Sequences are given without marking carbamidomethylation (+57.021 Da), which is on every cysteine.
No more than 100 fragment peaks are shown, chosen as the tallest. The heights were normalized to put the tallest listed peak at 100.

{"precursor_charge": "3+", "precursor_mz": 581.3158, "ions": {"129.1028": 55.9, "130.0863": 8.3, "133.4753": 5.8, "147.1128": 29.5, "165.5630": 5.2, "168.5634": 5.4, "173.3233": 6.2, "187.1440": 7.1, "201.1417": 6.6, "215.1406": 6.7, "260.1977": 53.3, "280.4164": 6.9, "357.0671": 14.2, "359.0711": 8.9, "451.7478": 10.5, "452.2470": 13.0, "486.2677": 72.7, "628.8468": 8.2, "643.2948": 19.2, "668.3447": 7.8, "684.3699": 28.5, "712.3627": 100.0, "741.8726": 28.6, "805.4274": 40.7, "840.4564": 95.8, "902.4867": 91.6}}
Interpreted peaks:
y1: 147.11
y2: 260.20
y7: 805.43
y8: 902.49
y8²⁺: 451.75
y11²⁺: 628.85
b2: 215.14
b4: 486.27
b6: 712.36
b7: 840.46
b12²⁺: 684.37
b13²⁺: 741.87
y1-H2O: 129.10
y1-NH3: 130.09
a2: 187.14
internal PSTLED: 643.29
Leading candidate: TIRDPEKPSTLEDLK
ID confidence: 99%
Calculated mass: 1740.9258 Da | Error: -0.1 ppm | Cleavages seen: 8 of 14

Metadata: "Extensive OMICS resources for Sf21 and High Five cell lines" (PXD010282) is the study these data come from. Organisms in this study: Spodoptera frugiperda and Trichoplusia ni. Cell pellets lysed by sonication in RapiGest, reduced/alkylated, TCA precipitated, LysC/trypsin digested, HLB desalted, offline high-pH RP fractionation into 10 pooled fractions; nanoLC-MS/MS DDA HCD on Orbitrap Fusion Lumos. Sample details: strain: High Five; material: cells; extract: tryptic peptides, high pH reversed-phase prefractionated; method: MaxQuant Andromeda peak list, HCD FTMS. Proteolysis was carried out with trypsin. Processing: isotope clusters collapsed and converted to charge 1; other peaks left as measured.